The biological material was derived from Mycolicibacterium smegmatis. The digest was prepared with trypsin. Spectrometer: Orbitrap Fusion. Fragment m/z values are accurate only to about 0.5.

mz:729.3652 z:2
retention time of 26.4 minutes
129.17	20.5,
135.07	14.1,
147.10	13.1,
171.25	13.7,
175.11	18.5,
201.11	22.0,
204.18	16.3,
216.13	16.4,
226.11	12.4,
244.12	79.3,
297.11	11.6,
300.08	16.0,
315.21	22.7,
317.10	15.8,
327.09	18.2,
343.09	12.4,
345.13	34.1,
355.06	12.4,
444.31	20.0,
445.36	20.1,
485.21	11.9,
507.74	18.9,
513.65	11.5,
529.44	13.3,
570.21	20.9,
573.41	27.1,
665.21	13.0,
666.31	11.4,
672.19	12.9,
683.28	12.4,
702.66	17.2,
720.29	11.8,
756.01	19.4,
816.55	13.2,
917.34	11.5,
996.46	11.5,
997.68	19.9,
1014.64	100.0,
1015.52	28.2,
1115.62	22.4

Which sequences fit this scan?
* GGEVTPTNEQLQGK [high]

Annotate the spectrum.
[(147.10, "y1"), (204.18, "y2"), (445.36, "y4"), (573.41, "y5"), (816.55, "y7"), (1014.64, "y9"), (507.74, "y9(2+)"), (1115.62, "y10"), (244.12, "b3"), (343.09, "b4"), (444.31, "b5"), (129.17, "y1-H2O"), (226.11, "b3-H2O"), (996.46, "b10-NH3"), (216.13, "a3"), (315.21, "a4 or y3-NH3"), (720.29, "precursor-H2O(2+)"), (1015.52, "y9+i")]

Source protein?
EfeO-type cupredoxin-like domain-containing protein (MSMEG_6502, A0R6C7), residues 69 to 82.

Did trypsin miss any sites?
Missed sites: 0.

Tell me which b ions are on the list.
b3, b4 and b5.